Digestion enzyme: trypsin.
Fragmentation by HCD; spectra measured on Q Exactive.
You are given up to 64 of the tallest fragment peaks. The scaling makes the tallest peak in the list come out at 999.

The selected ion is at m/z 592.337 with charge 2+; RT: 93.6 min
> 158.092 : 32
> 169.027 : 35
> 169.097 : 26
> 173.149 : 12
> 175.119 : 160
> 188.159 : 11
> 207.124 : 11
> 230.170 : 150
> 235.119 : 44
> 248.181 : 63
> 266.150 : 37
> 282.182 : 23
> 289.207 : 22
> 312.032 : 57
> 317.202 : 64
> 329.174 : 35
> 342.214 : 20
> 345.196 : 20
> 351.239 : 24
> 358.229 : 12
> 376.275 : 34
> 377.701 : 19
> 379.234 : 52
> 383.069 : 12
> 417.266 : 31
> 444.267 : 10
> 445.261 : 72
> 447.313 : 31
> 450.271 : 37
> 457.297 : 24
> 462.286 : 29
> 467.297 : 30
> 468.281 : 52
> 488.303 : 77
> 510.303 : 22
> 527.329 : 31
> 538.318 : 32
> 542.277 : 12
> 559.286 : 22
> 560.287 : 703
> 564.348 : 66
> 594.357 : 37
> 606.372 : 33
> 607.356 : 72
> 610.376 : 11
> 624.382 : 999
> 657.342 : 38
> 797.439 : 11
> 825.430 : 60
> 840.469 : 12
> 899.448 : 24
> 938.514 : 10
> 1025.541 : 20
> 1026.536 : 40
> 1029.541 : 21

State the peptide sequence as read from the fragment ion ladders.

Given a precursor m/z of 592.337 and a charge of 2+, the neutral mass equals 1182.659 Da.

y ions: C-terminus first, starting mass water plus a proton (19.018):
y1 175.119: +156.101 = R
y 527.329: +352.210 = an open gap
y 624.382: +97.053 = P
MH+ - last y ion: 559.28 = an open gap

The b ladder begins at 1.007 (a proton) and is read from the N-terminus:
b1 317.202: +316.195 = S with the terminal +229.16
b2 445.261: +128.059 = Q
b3 560.287: +115.026 = D
b4 657.342: +97.055 = P
b6 825.430: +168.088 = a mass that would fit A + P
b7 938.514: +113.084 = L/I
From the last b ion to the whole peptide (MH+, less water): 227.14 = a mass that would fit A + R, or L/I + N, or Q + V

b 938.514 plus y 175.119 differs from the neutral mass plus two protons by 71.04 = A

Reading, N- to C-terminus: [+229.1629]-SQDP(168.088 Da)LAR (unresolved stretches are given as masses). L is written for L/I.

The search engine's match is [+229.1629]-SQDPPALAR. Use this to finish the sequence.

Gap 168.088 -> PA (168.090)
Its calculated mass is 1182.656 Da, and the precursor gives 1182.659.

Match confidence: 0.99
What each peak is:
* 158.092 = y1-NH3
* 169.097 = int(PA)
* 175.119 = y1
* 230.170 = cleaved tag
* 266.150 = int(PPA)
* 282.182 = int(PAL)
* 289.207 = a1
* 317.202 = b1
* 342.214 = y3-NH3
* 379.234 = int(PPAL)
* 417.266 = a2
* 445.261 = b2
* 450.271 = int(PPALA)
* 510.303 = y5-NH3
* 527.329 = y5
* 542.277 = b3-H2O
* 560.287 = b3
* 607.356 = y6-NH3
* 624.382 = y6
* 657.342 = b4
* 797.439 = a6
* 825.430 = b6
* 938.514 = b7